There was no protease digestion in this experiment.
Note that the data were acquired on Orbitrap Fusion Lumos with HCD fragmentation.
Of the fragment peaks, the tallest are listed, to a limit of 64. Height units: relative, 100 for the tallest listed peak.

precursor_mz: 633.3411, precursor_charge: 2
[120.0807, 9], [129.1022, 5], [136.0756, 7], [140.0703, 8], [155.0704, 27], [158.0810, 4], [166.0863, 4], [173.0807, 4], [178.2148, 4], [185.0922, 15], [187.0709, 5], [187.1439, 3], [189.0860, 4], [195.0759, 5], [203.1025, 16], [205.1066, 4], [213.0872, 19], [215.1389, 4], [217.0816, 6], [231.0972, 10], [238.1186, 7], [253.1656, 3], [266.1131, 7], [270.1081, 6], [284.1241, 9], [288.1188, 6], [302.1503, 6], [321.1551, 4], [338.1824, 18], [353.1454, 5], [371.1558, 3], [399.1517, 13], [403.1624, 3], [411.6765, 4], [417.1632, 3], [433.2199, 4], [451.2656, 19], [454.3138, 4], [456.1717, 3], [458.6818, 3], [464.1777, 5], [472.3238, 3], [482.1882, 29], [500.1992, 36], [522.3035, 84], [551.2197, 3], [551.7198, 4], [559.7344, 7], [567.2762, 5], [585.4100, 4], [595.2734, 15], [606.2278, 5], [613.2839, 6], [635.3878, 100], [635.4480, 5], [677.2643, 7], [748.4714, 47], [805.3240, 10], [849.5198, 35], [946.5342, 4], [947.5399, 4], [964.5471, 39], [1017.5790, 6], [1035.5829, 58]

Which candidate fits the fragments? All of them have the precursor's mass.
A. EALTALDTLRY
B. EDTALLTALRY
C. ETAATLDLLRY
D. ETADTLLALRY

Option D: ETADTLLALRY. Matched ions (b and y): 2 for A, 5 for B, 5 for C and 10 for D.

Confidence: 99%
Matched peaks: 136.0756 = Y immonium; 187.0709 = int AD; 187.1439 = int TL-CO; 189.0860 = int DT-CO; 203.1025 = a2; 213.0872 = b2-H2O; 215.1389 = int TL; 217.0816 = int DT; 231.0972 = b2; 270.1081 = int TAD-H2O; 284.1241 = b3-H2O; 288.1188 = int TAD; 321.1551 = y2-NH3; 338.1824 = y2; 399.1517 = b4-H2O; 417.1632 = b4; 451.2656 = y3; 454.3138 = int LALR; 500.1992 = b5-H2O; 522.3035 = y4; 613.2839 = b6-H2O; 635.3878 = y5; 748.4714 = y6; 849.5198 = y7; 946.5342 = y8-H2O; 947.5399 = y8-H2O iso1; 964.5471 = y8; 1017.5790 = y9-H2O; 1035.5829 = y9